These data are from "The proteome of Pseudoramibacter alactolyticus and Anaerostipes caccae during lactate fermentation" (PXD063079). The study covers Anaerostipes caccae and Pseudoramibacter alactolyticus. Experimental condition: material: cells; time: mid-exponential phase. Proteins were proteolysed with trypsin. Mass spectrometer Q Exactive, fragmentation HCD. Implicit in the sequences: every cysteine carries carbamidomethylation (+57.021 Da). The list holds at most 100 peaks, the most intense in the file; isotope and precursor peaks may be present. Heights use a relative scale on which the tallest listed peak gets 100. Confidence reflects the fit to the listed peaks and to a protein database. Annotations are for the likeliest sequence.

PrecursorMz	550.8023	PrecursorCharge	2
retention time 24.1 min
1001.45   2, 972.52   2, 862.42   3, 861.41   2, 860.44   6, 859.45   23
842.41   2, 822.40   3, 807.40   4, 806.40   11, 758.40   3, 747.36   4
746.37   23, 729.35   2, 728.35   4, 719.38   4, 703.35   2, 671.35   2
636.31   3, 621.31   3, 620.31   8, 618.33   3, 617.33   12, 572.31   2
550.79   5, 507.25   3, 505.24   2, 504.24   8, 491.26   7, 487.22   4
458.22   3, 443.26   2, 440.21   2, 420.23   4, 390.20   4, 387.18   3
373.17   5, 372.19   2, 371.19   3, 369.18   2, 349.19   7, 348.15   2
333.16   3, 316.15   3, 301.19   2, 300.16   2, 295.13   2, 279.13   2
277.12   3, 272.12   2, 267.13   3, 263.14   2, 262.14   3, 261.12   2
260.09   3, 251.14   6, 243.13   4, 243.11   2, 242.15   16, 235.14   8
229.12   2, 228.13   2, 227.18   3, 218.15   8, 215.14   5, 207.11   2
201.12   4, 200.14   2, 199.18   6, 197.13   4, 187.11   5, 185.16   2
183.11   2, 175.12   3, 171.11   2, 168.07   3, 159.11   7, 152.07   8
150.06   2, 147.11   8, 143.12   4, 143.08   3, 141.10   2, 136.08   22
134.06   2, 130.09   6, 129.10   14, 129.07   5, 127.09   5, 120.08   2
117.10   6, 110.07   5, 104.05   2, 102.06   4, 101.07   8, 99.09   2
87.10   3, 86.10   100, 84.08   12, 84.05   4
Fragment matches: E-H2O immonium = 84.05, K-NH3 immonium = 84.08, L/I immonium = 86.10, L/I immonium 13C = 87.10, a2 = 101.07, E immonium = 102.06, b2 = 129.07, y1-H2O = 129.10, y1-NH3 = 130.09, y1 = 147.11, int IL-CO = 199.18, int IN-CO = 200.14, int LE-CO = 215.14, int IL = 227.18, int IN = 228.13, b3 = 242.15, int NQ = 243.11, int LE = 243.13, y2 = 262.14, y3-H2O = 372.19, y3-NH3 = 373.17, y3 = 390.20, y4-NH3 = 487.22, y4 = 504.24, y4 13C = 505.24, y5 = 617.33, y5 13C = 618.33, y6-H2O = 728.35, y6-H2O 13C = 729.35, y6 = 746.37, y6 13C = 747.36, y7 = 859.45
Sequences that fit:
1. GAILEINQDK (confidence 99%)
Explained intensity: 54%; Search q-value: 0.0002; Taxon: Anaerostipes caccae